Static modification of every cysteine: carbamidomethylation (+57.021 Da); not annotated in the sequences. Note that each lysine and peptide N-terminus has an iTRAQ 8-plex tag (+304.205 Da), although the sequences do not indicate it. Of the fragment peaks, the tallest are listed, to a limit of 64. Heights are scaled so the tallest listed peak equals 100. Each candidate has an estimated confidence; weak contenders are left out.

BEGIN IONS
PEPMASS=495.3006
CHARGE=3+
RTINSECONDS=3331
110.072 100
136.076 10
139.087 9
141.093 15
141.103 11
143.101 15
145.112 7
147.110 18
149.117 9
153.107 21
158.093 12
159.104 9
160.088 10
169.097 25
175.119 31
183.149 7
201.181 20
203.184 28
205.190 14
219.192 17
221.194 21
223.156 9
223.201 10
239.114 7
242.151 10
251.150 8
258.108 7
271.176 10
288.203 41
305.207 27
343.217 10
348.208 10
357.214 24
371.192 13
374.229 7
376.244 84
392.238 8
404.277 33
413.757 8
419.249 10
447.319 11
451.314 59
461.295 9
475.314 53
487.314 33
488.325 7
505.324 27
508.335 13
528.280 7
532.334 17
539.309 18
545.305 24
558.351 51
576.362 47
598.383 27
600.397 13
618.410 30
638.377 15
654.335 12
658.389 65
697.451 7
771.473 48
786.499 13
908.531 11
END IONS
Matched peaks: 175.119: y1, 288.203: y2, 545.305: y4, 658.389: y5, 771.473: y6, 908.531: y7, 376.244: b1, 475.314: b2, 576.362: b3, 357.214: b4++, 413.757: b5++, 158.093: y1-NH3, 271.176: y2-NH3, 528.280: y4-NH3, 558.351: b3-H2O, 348.208: b4-H2O++, 461.295: b6-H2O++, 447.319: a2, 223.156: int(HL-CO), 239.114: int(TH), 242.151: int(LQ), 251.150: int(HL), 258.108: int(QE), 371.192: int(LQE), 110.072: imm H
Call: AVTHLLQELR (very high, 99%)
Calculated mass: 1482.8825 Da
Precursor error: -1.7 ppm
Explained intensity: 51%
Bond coverage: 8 of 9
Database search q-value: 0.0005
Neutral mass: 1482.880 Da
Residues the ladder does not order: Q7-E8

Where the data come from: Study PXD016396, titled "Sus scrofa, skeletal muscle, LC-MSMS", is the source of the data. Organism: Sus scrofa domesticus. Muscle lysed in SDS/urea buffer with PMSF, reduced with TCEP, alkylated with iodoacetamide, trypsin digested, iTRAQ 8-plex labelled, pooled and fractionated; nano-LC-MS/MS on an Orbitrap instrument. Sample details: run type: fraction series; strain: Duroc x Landrace x Large White crossbred; material: longissimus dorsi skeletal muscle; multiplexed diets: control (1.31% lysine), lysine deficiency (0.83% lysine), lysine rescue, pooled reference; fraction: 10. Digestion: trypsin. Precursors were fragmented using HCD; instrument: Orbitrap Fusion.